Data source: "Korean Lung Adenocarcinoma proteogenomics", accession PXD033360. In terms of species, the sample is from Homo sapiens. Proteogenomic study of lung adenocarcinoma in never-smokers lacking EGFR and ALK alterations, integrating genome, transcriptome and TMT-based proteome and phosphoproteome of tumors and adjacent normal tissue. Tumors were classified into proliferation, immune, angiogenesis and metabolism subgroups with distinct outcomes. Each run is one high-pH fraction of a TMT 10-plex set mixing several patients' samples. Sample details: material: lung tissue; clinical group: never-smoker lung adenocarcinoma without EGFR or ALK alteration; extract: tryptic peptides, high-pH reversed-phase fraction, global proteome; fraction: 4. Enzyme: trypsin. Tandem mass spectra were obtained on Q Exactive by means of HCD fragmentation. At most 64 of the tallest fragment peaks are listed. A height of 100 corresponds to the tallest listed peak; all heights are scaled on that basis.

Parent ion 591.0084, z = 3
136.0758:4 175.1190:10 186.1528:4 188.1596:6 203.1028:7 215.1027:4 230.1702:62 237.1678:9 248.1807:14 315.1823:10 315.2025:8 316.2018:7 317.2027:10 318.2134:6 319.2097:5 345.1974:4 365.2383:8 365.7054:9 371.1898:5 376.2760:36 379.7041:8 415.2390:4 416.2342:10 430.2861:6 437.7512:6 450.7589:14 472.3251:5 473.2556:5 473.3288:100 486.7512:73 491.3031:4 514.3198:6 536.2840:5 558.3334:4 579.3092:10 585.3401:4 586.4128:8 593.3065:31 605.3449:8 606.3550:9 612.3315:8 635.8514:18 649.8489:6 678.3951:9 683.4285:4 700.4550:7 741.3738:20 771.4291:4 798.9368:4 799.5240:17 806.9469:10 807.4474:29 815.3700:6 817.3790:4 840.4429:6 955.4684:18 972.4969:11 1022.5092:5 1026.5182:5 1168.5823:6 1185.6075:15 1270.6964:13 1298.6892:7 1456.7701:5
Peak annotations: 376.2760 y1 +K[TMT6plex], 473.3288 y2 +P, 237.1678 y2 2+, 586.4128 y3 +L, 700.4550 y4 +N, 799.5240 y5 +V, 678.3951 y10 2+, 416.2342 b2 +[TMT6plex]-GE, 473.2556 b3 +G, 315.1823 b4 2+ +R, 379.7041 b5 2+ +E, 972.4969 b7 +VD, 486.7512 b7 2+, 536.2840 b8 2+ +V, 1185.6075 b9 +N, 593.3065 b9 2+, 1298.6892 b10 +L, 649.8489 b10 2+, 683.4285 y4-NH3, 612.3315 b4-NH3, 741.3738 b5-NH3, 371.1898 b5-NH3 2+, 840.4429 b6-NH3, 955.4684 b7-NH3, 1168.5823 b9-NH3, 1270.6964 a10, 215.1027 internal VD, 230.1702 intact tag
Possible identities: {"[TMT6plex]-GEGREVDVNLPK[TMT6plex]": 0.99}
Molecular formula: C71[13C]8H133N19[15N]2O24; Intensity explained: 65%; Cleavages seen: 9 of 11; From protein: Neuroblast differentiation-associated protein AHNAK (AHNAK, Q09666); Residues: 1269-1280; Organism: Homo sapiens; Measured neutral mass: 1770.003 Da; Residues whose order the peaks leave open: G1-E2, V6-D7